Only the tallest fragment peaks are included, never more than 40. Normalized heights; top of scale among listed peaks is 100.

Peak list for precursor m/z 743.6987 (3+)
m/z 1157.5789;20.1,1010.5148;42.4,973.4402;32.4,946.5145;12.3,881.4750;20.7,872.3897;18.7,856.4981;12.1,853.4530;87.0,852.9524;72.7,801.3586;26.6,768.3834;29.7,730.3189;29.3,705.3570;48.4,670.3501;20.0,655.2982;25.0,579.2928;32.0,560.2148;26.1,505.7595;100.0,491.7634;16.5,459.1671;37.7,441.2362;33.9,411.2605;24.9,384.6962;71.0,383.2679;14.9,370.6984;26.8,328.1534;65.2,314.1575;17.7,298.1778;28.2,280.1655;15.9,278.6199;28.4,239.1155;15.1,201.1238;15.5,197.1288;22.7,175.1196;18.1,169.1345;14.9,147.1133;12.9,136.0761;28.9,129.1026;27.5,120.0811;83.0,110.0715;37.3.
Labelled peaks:
  459.1671 y4
  560.2148 y5
  730.3189 y7
  801.3586 y8
  872.3897 y9
  973.4402 y10
  278.6199 b4^2
  655.2982 b5
  328.1534 b5^2
  768.3834 b6
  384.6962 b6^2
  881.4750 b7
  441.2362 b7^2
  1010.5148 b8
  505.7595 b8^2
  1157.5789 b9
  579.2928 b9^2
  946.5145 b8-CH4SO
  670.3501 b11-H2O^2
  201.1238 internal VT
  239.1155 internal TH
  110.0715 Imm-H
  120.0811 Imm-F
Rank 1: RDHM(+15.99)VLLEFVTAAGITHGMD
Confidence in the match: secure
Alternatives: none
Chemical formula: C96H153N27O30S2
Precursor mass error: +1.1 ppm
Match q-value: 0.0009
Protein match: Green fluorescent protein (GFP, P42212)
Location: 215-234
Organism: Aequorea victoria
Measured neutral mass: 2228.074 Da
Cleavage: one end was not made by the enzyme
Order not shown by the fragments: R1-M4, G14-I15, H17-D20

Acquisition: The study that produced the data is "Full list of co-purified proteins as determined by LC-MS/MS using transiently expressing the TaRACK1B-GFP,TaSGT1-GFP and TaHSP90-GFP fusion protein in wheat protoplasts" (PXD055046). Organism: Triticum aestivum. GFP-tagged wheat proteins TaRACK1B, TaSGT1 and TaHSP90 were transiently expressed in wheat protoplasts and immunoprecipitated to identify their co-purifying interacting proteins by LC-MS/MS. Each run holds the pull-down of one bait protein. The sample: material: protoplasts; genotype: transient expression of TaSGT1-GFP; treatment: bait TaSGT1-GFP; time: 16 h after transfection; extract: immunoprecipitation eluate. Digested with trypsin. Fragmented by HCD.